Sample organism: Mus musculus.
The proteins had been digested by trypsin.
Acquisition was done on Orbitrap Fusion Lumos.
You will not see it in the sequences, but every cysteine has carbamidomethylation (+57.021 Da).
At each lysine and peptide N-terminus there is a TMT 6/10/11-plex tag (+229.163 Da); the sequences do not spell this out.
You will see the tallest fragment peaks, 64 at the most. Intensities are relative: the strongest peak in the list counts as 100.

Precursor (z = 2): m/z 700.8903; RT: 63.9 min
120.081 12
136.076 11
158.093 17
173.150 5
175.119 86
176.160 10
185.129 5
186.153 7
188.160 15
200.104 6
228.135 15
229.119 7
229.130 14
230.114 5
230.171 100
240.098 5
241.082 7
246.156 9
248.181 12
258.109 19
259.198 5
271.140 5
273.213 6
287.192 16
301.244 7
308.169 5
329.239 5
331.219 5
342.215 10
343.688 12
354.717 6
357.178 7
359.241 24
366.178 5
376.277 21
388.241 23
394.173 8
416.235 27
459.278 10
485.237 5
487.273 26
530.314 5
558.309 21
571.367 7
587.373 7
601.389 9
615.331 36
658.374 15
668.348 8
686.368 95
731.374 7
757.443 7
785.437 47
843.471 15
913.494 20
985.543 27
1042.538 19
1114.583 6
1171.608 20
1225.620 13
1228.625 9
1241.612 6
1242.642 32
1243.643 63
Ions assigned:
230.17,tag ion
686.37,b6
175.12,y1
785.44,b7
615.33,b5
416.24,b2
985.54,y10
487.27,b3
359.24,y3
388.24,a2
558.31,b4
913.49,b8
1042.54,b9
258.11,int. QE
158.09,y1-NH3
287.19,b1
228.14,int. VQ
658.37,a6
843.47,y8
229.13,y2-NH3
342.22,y3-NH3
459.28,a3
246.16,y2
357.18,int. VQE
757.44,a7
200.10,int. AAG
1114.58,y11
185.13,int. LA
230.11,int. QE-CO
240.10,int. QE-H2O
259.20,a1
530.31,a4
271.14,int. AAGA
Best candidate: GEAAGAVQELAR 0.99
PTMs: only the fixed ones | Molecular formula: C56[13C]4H102N17[15N]O20 | Theoretical neutral mass: 1399.7622 Da | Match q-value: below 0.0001 | Organism: Mus musculus | Residues whose order the peaks leave open: none